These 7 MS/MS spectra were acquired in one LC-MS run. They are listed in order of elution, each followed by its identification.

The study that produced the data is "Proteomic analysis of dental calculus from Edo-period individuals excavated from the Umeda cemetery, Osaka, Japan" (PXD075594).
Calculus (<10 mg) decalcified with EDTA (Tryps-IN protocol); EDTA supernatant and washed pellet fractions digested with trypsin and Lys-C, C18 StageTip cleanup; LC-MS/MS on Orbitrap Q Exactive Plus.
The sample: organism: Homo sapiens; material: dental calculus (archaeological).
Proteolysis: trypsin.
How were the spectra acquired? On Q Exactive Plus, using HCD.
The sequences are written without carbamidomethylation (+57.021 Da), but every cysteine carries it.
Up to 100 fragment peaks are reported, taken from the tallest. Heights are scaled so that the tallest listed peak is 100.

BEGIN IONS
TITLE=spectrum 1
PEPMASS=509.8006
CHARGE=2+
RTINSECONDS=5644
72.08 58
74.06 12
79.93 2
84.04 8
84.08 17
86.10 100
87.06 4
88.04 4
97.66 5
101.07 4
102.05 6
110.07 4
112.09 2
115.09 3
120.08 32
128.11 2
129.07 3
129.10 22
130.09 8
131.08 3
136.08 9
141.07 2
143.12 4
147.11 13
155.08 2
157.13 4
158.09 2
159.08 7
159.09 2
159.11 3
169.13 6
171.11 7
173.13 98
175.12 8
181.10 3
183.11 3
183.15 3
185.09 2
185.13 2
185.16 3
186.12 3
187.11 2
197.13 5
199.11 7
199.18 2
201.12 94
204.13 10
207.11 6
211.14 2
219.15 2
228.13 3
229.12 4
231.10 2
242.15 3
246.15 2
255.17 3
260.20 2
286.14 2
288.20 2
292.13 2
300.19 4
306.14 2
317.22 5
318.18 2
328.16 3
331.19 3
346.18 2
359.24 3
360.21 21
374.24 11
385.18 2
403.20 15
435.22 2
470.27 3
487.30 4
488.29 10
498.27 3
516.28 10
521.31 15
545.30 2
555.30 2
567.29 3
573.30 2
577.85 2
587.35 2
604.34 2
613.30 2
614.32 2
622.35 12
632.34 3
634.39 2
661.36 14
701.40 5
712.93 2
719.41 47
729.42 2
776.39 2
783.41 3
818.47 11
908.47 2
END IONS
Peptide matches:
1. SIVPTFGIGK (secure)
Modified residues: none | Monoisotopic mass: 1017.5859 Da | Precursor error: +0.8 ppm | Intensity explained: 76% | Neutral mass: 1017.587 Da
Ion assignments: 72.08 is imm. V, 74.06 is imm. T, 84.08 is imm. K-NH3, 86.10 is imm. L/I, 120.08 is imm. F, 129.10 is y_1-H2O, 130.09 is y_1-NH3, 143.12 is int GI-CO, 147.11 is y_1, 169.13 is int VP-CO, 171.11 is int GI, 173.13 is a_2, 181.10 is int PT-H2O, 183.11 is b_2-H2O, 186.12 is y_2-H2O, 187.11 is y_2-NH3, 197.13 is int VP, 199.11 is int PT, 201.12 is b_2, 204.13 is y_2, 228.13 is int GIG, 300.19 is b_3, 306.14 is int TFG, 317.22 is y_3, 318.18 is int FGI, 328.16 is int PTF-H2O, 346.18 is int PTF, 360.21 is y_7++, 374.24 is y_4, 403.20 is int PTFG, 516.28 is int PTFGI, 521.31 is y_5, 573.30 is int PTFGIG, 604.34 is y_6-H2O, 622.35 is y_6, 701.40 is y_7-H2O, 719.41 is y_7, 818.47 is y_8

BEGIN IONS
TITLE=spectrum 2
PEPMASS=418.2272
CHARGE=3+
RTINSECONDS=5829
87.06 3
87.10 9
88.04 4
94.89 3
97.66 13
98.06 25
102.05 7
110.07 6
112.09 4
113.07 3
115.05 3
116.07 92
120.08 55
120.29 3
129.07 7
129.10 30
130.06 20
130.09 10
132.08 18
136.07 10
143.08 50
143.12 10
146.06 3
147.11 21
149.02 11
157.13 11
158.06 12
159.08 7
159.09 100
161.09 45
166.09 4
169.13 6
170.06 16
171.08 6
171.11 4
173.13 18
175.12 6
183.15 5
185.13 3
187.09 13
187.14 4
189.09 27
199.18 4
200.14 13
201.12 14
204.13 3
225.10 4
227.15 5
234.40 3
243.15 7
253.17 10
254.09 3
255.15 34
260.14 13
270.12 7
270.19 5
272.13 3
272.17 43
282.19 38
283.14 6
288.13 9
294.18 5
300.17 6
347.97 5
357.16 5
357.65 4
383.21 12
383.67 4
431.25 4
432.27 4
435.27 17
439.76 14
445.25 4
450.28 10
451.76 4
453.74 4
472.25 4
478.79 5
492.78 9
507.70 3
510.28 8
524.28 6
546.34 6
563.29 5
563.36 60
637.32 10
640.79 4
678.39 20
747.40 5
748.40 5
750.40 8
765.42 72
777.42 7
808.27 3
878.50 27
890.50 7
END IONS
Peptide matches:
1. STWLSDLRFK (secure)
Modified residues: none | Monoisotopic mass: 1251.6612 Da | Precursor error: -1.1 ppm | Intensity explained: 54% | Neutral mass: 1251.660 Da
Ion assignments: 88.04 is imm. D, 112.09 is imm. R-NH3, 120.08 is imm. F, 129.10 is y_1-H2O, 130.09 is y_1-NH3, 147.11 is y_1, 159.09 is imm. W, 161.09 is a_2, 171.08 is b_2-H2O, 173.13 is int LS-CO, 189.09 is b_2, 201.12 is int LS, 260.14 is int TW-CO, 270.12 is int TW-H2O, 270.19 is int LR, 272.17 is int WL-CO, 282.19 is y_4++, 288.13 is int TW, 294.18 is y_2, 300.17 is int WL, 357.16 is b_3-H2O, 383.21 is y_6++, 432.27 is y_3-H2O, 439.76 is y_7++, 450.28 is y_3, 472.25 is int SDLR, 524.28 is y_8-NH3++, 546.34 is y_4-NH3, 563.36 is y_4, 678.39 is y_5, 747.40 is y_6-H2O, 748.40 is y_6-NH3, 765.42 is y_6, 878.50 is y_7

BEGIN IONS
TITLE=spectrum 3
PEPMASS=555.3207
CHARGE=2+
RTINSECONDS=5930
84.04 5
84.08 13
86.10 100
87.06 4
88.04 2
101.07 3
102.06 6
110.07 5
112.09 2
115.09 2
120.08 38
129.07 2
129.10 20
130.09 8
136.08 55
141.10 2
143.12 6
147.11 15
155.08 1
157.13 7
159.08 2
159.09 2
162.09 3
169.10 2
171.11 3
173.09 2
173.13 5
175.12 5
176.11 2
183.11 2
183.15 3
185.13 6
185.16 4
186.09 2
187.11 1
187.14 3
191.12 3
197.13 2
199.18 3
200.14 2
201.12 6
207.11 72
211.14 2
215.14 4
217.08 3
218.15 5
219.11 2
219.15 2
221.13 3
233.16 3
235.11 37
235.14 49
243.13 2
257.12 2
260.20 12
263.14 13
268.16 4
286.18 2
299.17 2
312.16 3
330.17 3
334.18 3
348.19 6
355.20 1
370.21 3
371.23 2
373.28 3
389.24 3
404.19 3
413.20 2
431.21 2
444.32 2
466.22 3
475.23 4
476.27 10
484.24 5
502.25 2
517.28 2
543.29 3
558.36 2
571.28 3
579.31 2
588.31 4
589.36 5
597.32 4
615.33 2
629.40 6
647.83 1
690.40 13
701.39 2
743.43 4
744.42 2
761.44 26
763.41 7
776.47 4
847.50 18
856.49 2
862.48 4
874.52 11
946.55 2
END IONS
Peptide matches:
1. SFIATISELK as its M+1 isotope (probable)
Modified residues: none | Monoisotopic mass: 1107.6176 Da | Intensity explained: 60% | Neutral mass: 1108.627 Da (M+1 peak)
Ion assignments: 84.04 is imm. E-H2O, 84.08 is imm. K-NH3, 86.10 is imm. L/I, 102.06 is imm. E, 120.08 is imm. F, 129.10 is y_1-H2O, 130.09 is y_1-NH3, 147.11 is y_1, 155.08 is int AT-H2O, 157.13 is int IA-CO, 173.09 is int AT, 173.13 is int IS-CO, 183.11 is int IS-H2O, 185.13 is int IA, 187.14 is int TI-CO, 197.13 is int TI-H2O, 201.12 is int IS, 207.11 is a_2, 215.14 is int TI, 217.08 is int SE, 235.11 is b_2, 243.13 is int EL, 260.20 is y_2, 286.18 is y_5-H2O++, 312.16 is int ISE-H2O, 330.17 is int ISE, 348.19 is b_3, 371.23 is y_3-H2O, 389.24 is y_3, 431.21 is int TISE, 476.27 is y_4, 589.36 is y_5, 690.40 is y_6, 743.43 is y_7-H2O, 744.42 is y_7-NH3, 761.44 is y_7, 874.52 is y_8

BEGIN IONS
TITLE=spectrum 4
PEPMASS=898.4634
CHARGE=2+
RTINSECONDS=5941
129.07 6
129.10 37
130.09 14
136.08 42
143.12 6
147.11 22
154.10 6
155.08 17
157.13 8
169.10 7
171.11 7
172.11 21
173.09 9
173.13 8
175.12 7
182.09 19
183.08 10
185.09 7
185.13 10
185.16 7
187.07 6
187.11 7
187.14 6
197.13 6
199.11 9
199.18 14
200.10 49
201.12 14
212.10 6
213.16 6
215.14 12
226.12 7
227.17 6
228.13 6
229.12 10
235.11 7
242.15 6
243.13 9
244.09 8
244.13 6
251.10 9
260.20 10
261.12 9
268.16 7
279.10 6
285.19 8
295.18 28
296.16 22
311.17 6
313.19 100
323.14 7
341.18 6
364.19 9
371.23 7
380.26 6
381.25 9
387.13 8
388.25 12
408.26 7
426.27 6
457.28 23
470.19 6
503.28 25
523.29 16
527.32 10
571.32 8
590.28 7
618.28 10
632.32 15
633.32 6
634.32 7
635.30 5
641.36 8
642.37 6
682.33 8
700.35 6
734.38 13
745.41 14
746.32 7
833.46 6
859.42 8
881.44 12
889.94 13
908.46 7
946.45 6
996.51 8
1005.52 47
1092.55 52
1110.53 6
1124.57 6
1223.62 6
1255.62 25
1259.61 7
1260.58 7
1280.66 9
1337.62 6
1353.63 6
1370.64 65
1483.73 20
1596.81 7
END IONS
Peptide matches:
1. QALIN(+0.98)YSPYLEDQIK (secure)
Modified residues: deamidation on N5 | Monoisotopic mass: 1794.9040 Da | Precursor error: +4.6 ppm | Intensity explained: 67% | Neutral mass: 1794.912 Da
Ion assignments: 129.10 is y_1-H2O, 130.09 is y_1-NH3, 136.08 is imm. Y, 147.11 is y_1, 157.13 is int AL-CO, 172.11 is a_2, 182.09 is b_2-H2O, 183.08 is b_2-NH3, 185.09 is int SP, 185.13 is int AL, 199.18 is int LI-CO, 200.10 is b_2, 201.12 is int IN(+0.98)-CO, 215.14 is int LE-CO, 227.17 is int LI, 229.12 is int IN(+0.98), 242.15 is int QI, 243.13 is int LE, 244.09 is int DQ, 251.10 is int YS, 260.20 is y_2, 261.12 is int PY, 279.10 is int N(+0.98)Y, 285.19 is a_3, 295.18 is b_3-H2O, 296.16 is b_3-NH3, 313.19 is b_3, 371.23 is y_3-NH3, 388.25 is y_3, 408.26 is b_4-H2O, 426.27 is b_4, 503.28 is y_4, 523.29 is b_5-H2O, 618.28 is int PYLED, 632.32 is y_5, 745.41 is y_6, 889.94 is precursor-NH3++, 908.46 is y_7, 1005.52 is y_8, 1092.55 is y_9, 1255.62 is y_10, 1353.63 is y_11-NH3, 1370.64 is y_11, 1483.73 is y_12, 1596.81 is y_13

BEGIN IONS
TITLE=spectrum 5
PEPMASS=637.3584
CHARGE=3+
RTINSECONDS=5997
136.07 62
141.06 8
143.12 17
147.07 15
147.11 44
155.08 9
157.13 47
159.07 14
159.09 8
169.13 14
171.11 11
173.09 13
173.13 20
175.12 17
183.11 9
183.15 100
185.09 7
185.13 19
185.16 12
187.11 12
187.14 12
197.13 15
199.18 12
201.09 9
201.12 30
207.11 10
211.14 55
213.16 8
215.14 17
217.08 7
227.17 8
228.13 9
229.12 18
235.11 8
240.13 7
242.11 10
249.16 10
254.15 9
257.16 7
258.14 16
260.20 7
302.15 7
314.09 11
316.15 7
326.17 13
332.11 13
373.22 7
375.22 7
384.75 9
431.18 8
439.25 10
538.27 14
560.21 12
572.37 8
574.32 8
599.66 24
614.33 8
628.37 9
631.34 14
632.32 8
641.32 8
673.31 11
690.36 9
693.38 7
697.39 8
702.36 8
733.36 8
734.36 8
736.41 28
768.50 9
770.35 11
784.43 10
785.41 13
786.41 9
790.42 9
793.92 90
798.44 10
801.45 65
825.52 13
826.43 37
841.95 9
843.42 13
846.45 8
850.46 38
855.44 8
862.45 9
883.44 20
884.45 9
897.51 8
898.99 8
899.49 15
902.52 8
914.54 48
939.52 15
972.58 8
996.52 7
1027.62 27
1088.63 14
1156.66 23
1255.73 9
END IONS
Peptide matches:
1. LPIN(+0.98)SEVEILGIREAQK (secure)
Modified residues: deamidation on N4 | Monoisotopic mass: 1909.0520 Da | Precursor error: +0.7 ppm | Intensity explained: 46% | Neutral mass: 1909.053 Da
Ion assignments: 147.11 is y_1, 183.15 is a_2, 211.14 is b_2, 257.16 is y_2-H2O, 258.14 is y_2-NH3, 314.09 is int N(+0.98)SE-H2O, 316.15 is int IN(+0.98)S, 326.17 is int PIN(+0.98), 332.11 is int N(+0.98)SE, 431.18 is int N(+0.98)SEV, 439.25 is b_4, 599.66 is y_16+++, 614.33 is y_5-NH3, 628.37 is y_11++, 736.41 is y_13++, 784.43 is y_7-NH3, 785.41 is y_14-NH3++, 793.92 is y_14++, 801.45 is y_7, 841.95 is y_15-NH3++, 850.46 is y_15++, 855.44 is a_8, 883.44 is b_8, 897.51 is y_8-NH3, 898.99 is y_16++, 899.49 is y_16++ 13C, 914.54 is y_8, 996.52 is b_9, 1027.62 is y_9, 1156.66 is y_10, 1255.73 is y_11

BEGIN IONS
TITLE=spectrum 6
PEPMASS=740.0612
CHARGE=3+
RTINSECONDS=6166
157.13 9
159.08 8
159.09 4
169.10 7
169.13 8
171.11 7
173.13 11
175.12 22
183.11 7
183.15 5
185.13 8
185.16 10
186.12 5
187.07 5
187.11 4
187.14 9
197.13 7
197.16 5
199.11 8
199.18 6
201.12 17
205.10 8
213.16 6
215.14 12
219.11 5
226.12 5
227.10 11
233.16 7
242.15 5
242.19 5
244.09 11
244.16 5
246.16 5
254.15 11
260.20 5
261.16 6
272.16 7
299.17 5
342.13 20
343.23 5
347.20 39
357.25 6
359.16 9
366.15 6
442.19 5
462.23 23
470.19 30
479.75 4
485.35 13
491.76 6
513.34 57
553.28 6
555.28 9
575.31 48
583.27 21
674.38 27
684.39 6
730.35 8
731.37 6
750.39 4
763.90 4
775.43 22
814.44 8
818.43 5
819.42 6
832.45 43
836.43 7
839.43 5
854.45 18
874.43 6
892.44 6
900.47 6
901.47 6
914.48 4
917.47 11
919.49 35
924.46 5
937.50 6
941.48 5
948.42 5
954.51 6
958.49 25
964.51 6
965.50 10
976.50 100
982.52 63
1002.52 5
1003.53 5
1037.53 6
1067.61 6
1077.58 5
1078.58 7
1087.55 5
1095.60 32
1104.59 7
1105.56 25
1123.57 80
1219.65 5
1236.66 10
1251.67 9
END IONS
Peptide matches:
1. KITGLPEN(+0.98)QIFGSGTVLDTAR (probable)
Modified residues: deamidation on N8 | Monoisotopic mass: 2217.1641 Da | Precursor error: -1.1 ppm | Intensity explained: 78% | Neutral mass: 2217.162 Da
Ion assignments: 159.08 is int TG, 171.11 is int GL, 173.13 is int TV-CO, 175.12 is y_1, 183.11 is int TV-H2O, 185.16 is int VL-CO, 187.14 is int IT-CO, 197.13 is int IT-H2O, 199.11 is int PE-CO, 201.12 is int TV, 205.10 is int FG, 213.16 is int VL, 215.14 is int IT, 227.10 is int PE, 233.16 is int IF-CO, 242.15 is int QI, 242.19 is b_2, 244.09 is int N(+0.98)Q, 246.16 is y_2, 254.15 is int ITG-H2O, 261.16 is int IF, 272.16 is int ITG, 342.13 is int PEN(+0.98), 343.23 is b_3, 347.20 is y_3, 462.23 is y_4, 470.19 is int PEN(+0.98)Q, 479.75 is y_10-H2O++, 485.35 is a_5, 491.76 is b_9++, 513.34 is b_5, 553.28 is y_11-H2O++, 575.31 is y_5, 583.27 is int PEN(+0.98)QI, 674.38 is y_6, 731.37 is y_14-H2O++, 763.90 is b_15-H2O++, 775.43 is y_7, 814.44 is y_8-H2O, 832.45 is y_8, 901.47 is y_9-H2O, 919.49 is y_9, 958.49 is y_10-H2O, 964.51 is b_9-H2O, 965.50 is b_9-NH3, 976.50 is y_10, 982.52 is b_9, 1067.61 is a_10, 1077.58 is b_10-H2O, 1078.58 is b_10-NH3, 1095.60 is b_10, 1105.56 is y_11-H2O, 1123.57 is y_11, 1236.66 is y_12

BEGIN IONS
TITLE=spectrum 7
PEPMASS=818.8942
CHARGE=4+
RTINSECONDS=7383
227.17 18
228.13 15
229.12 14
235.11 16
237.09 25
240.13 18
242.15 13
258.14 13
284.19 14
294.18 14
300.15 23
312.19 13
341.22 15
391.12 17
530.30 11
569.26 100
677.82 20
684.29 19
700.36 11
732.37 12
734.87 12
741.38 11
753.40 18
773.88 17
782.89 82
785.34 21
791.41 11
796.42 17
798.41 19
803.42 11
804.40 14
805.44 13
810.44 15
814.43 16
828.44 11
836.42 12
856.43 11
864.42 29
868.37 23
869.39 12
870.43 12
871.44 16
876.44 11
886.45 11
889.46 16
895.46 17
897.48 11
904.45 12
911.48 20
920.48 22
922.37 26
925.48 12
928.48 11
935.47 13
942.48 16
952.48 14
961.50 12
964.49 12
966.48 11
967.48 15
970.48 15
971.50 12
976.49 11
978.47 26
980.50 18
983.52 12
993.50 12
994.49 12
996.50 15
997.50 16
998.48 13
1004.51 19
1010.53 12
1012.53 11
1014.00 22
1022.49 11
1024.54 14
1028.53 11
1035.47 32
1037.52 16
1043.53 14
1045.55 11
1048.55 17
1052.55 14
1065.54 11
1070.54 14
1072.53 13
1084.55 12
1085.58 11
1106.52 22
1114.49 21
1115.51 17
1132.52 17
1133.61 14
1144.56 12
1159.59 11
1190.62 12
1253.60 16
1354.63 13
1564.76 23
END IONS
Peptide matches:
1. GSLAM(+15.99)SAYAYTIADLYPITFALHTDHCPR as its M+1 isotope (probable)
Modified residues: oxidation on M5 | Monoisotopic mass: 3270.5478 Da | Intensity explained: 35% | Neutral mass: 3271.548 Da (M+1 peak)
Ion assignments: 240.13 is b_3-H2O, 258.14 is b_3, 294.18 is int PIT-H2O, 300.15 is int IAD, 312.19 is int PIT, 530.30 is int PITFA, 569.26 is y_4, 677.82 is y_11++, 684.29 is y_5, 773.88 is y_13-H2O++, 782.89 is y_13++, 785.34 is y_6, 864.42 is y_14++, 978.47 is y_16++, 1014.00 is y_17++, 1035.47 is y_8, 1070.54 is y_18++, 1106.52 is y_9, 1114.49 is b_11-H2O, 1132.52 is b_11, 1253.60 is y_10, 1354.63 is y_11, 1564.76 is y_13